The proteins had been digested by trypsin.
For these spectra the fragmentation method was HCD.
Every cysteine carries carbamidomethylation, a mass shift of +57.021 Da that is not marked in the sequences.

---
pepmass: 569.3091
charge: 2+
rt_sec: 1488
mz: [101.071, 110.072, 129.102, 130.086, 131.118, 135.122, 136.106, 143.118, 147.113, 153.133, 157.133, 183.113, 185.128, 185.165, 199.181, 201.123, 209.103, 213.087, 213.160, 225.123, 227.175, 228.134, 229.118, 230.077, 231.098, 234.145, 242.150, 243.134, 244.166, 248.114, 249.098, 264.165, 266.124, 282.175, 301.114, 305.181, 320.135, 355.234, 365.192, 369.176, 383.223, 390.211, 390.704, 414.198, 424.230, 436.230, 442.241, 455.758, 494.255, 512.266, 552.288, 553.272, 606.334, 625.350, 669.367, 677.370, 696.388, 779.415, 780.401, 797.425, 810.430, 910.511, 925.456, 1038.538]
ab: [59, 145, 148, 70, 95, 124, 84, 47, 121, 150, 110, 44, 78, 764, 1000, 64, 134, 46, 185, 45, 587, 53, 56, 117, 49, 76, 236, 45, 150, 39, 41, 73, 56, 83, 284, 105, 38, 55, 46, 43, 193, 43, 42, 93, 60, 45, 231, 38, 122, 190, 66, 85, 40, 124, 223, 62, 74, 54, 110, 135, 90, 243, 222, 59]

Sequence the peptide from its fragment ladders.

The precursor ion at m/z 569.3091 carries charge 2+, so its neutral mass is 1136.604 Da.

The y series is read from the C-terminus and starts from water plus a proton (19.018):
y1 153.133: +134.115 = K(+6.02)
y2 282.175: +129.042 = E
y3 383.223: +101.048 = T
y4 512.266: +129.043 = E
y5 625.350: +113.084 = L/I
y6 696.388: +71.038 = A
y7 810.430: +114.042 = N
y8 925.456: +115.026 = D
y9 1038.538: +113.082 = L/I
Last y ion to whole peptide (MH+): 99.07 = V

We match the spectrum to VLDNAIETEK(+6.02), calculated mass 1136.602 Da. Caveat: nothing in these steps tells L from I.

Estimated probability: 99%
Assignments: 153.13 y1; 282.18 y2; 383.22 y3; 512.27 y4; 625.35 y5; 696.39 y6; 810.43 y7; 925.46 y8; 1038.54 y9; 213.16 b2; 135.12 y1-H2O; 136.11 y1-NH3; 264.17 y2-H2O; 494.26 y4-H2O; 185.17 a2; 301.11 DNA internal; 414.20 LDNA internal